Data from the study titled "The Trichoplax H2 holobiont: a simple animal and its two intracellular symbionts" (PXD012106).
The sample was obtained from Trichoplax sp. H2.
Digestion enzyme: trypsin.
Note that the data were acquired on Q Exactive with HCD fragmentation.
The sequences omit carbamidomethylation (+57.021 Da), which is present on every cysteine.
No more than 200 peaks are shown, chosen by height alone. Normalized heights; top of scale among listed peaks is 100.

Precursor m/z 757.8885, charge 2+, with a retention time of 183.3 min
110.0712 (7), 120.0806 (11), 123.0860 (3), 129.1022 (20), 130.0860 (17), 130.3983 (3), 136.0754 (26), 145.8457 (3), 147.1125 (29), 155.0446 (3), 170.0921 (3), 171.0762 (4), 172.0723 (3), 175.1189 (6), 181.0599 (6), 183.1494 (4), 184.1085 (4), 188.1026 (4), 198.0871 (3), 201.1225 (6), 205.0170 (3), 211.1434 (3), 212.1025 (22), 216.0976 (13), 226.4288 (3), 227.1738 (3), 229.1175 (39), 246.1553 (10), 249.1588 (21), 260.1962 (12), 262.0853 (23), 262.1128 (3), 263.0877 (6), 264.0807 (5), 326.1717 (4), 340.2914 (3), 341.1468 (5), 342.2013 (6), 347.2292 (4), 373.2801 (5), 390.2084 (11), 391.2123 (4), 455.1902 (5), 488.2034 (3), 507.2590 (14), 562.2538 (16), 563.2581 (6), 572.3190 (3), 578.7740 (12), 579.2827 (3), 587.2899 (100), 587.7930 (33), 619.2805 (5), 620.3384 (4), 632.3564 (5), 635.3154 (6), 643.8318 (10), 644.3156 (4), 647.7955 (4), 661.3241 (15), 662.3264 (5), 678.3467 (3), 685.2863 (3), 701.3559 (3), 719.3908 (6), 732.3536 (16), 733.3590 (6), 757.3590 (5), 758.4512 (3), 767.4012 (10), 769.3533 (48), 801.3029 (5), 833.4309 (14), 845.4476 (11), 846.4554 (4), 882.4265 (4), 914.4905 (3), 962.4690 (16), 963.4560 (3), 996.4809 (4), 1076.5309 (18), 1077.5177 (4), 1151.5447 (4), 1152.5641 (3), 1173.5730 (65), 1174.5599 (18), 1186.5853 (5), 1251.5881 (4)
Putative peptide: IDIPNENSGSDIIK - confident
Elemental formula: C64H107N17O25
Calculated monoisotopic mass: 1513.7624 Da
Explained intensity: 49%
Backbone bonds with an ion: 9 of 13
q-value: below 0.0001
Protein: K Homology domain-containing protein (TRIADDRAFT_26766, B3S083)
Residues: 590-603
Measured neutral mass: 1513.762 Da
Labelled peaks: 129.10 y1-H2O+ | 130.09 y1-NH3+ | 147.11 y1+ | 183.15 internal-IP-CO | 184.11 internal-PN-CO | 201.12 a2+ | 211.14 internal-IP | 212.10 internal-PN | 227.17 internal-II | 229.12 b2+ | 260.20 y2+ | 326.17 internal-DIP | 341.15 internal-PNE | 342.20 b3+ | 373.28 y3+ | 455.19 internal-PNEN | 578.77 y11-NH3++ | 587.29 y11++ | 587.79 y11++ iso1 | 632.36 y6+ | 635.32 y12-NH3++ | 643.83 y12++ | 719.39 y7+ | 833.43 y8+ | 962.47 y9+ | 1173.57 y11+